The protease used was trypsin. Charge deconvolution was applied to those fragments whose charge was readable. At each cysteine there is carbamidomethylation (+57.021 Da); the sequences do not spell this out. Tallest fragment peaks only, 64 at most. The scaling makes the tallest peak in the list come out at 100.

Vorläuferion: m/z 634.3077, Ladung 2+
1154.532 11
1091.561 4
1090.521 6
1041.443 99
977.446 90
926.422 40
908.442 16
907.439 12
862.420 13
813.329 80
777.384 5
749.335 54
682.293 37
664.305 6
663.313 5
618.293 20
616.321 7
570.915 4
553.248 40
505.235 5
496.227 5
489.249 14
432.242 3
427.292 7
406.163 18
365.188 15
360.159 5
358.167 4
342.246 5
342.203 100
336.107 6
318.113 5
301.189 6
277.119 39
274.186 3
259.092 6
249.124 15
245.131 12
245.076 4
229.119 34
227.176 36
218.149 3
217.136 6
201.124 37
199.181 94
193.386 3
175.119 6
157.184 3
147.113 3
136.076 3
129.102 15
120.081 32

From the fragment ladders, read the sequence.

Precursor m/z 634.3077, charge 2+, neutral mass 1266.601 Da.

y series | from C-terminus | start H2O + H+ (19.018):
y1 147.113: +128.095 = K
y2 218.149: +71.036 = A
y3 365.188: +147.039 = M(+15.99)
y4 496.227: +131.039 = M
y5 553.248: +57.021 = G
y6 682.293: +129.045 = E
y7 813.329: +131.036 = M
y8 926.422: +113.093 = L/I
y9 1041.443: +115.021 = D
y10 1154.532: +113.089 = L/I
Whole peptide (MH+) minus the last y ion: 113.08 = L/I

Starting from a proton (1.007), the b series reads from the N-terminus:
b2 227.176: +226.169 = maybe L/I + L/I
b3 342.203: +115.027 = D

The matched sequence, LLDIMEGMM(+15.99)AK, has a theoretical mass of 1266.602 Da. Telling L from I takes more than these masses.

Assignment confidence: near certain, 98%
What each peak is:
  147.113 y1
  218.149 y2
  365.188 y3
  496.227 y4
  553.248 y5
  682.293 y6
  813.329 y7
  926.422 y8
  1041.443 y9
  1154.532 y10
  227.176 b2
  342.203 b3
  129.102 y1-18
  201.124 y2-17
  301.189 y3-64
  489.249 y5-64
  618.293 y6-64
  749.335 y7-64
  862.420 y8-64
  977.446 y9-64
  199.181 a2
  217.136 internal IM-28
  229.119 internal LD
  245.131 internal IM
  318.113 internal MEG
  336.107 internal GMM(+15.99)
  360.159 internal DIM